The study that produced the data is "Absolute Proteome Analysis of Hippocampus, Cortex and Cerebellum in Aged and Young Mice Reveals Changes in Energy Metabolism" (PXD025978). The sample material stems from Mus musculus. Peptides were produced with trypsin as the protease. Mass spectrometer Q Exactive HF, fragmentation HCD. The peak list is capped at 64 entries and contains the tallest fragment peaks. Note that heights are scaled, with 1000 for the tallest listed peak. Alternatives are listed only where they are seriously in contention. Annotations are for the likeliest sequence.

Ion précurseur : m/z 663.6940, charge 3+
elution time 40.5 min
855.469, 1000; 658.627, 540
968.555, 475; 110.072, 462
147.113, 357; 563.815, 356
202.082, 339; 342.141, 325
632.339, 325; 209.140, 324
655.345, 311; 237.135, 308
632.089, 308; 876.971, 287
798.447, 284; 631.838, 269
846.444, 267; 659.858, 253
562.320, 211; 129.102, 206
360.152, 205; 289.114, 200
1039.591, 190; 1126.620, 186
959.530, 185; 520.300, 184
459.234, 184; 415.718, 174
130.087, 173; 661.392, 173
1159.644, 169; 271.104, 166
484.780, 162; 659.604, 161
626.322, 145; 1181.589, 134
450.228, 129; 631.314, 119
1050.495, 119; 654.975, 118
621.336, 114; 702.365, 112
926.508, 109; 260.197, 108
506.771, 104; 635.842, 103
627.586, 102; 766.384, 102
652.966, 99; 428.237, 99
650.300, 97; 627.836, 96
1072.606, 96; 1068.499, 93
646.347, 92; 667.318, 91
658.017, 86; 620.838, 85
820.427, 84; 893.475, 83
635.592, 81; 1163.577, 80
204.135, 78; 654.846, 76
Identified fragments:
mz,ion
147.113,y1
204.135,y2
846.444,y8
959.530,y9
1072.606,y10
1159.644,y11
820.427,y15^2
876.971,y16^2
926.508,y17^2
237.135,b2
702.365,b6
415.718,b7^2
459.234,b8^2
893.475,b16^2
129.102,y1-H2O
130.087,y1-NH3
635.842,y12-NH3^2
450.228,b8-H2O^2
506.771,b9-H2O^2
209.140,a2
658.017,p-NH3^3
110.072,immonium H
Likeliest peptide: HVISQHQSLLGNIRSDGK
How sure: confident, 99%
Formula: C84H141N29O27; Monoisotopic mass: 1988.0552 Da; Mass error: +2.5 ppm; Share of listed intensity explained: 32%; Bonds covered: 10 of 17; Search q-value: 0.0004; Taxon: Mus musculus; Order not fixed by the main ion series: S4-H6, G11-D16